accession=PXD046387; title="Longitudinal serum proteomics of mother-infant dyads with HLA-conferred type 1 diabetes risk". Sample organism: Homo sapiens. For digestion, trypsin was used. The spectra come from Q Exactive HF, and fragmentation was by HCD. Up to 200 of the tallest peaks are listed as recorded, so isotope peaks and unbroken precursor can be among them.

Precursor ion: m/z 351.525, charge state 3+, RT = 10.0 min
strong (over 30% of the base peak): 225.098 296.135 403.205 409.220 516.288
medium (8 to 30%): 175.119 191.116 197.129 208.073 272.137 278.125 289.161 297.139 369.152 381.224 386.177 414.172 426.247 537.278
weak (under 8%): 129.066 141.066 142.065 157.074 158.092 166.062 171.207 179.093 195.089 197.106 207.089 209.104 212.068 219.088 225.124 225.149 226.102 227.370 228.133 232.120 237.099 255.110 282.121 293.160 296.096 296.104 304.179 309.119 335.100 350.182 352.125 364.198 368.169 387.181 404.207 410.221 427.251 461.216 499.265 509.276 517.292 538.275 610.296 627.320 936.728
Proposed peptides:
- SHALQLNNR [0.99]
PTMs: none; Theoretical neutral mass: 1051.5523 Da; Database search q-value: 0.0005; Measured neutral mass: 1051.553 Da; Order not fixed by the main ion series: S1-H2
What each peak is:
175.119  y1
289.161  y2
403.205  y3
516.288  y4
225.098  b2
296.135  b3
409.220  b4
537.278  b5
158.092  y1-NH3
272.137  y2-NH3
386.177  y3-NH3
499.265  y4-NH3
627.320  y5-NH3
207.089  b2-H2O
278.125  b3-H2O
197.106  a2
381.224  a4
209.104  HA internal
228.133  LN internal
226.102  b2 isotope
297.139  b3 isotope
387.181  y3-NH3 isotope
404.207  y3 isotope
410.221  b4 isotope
517.292  y4 isotope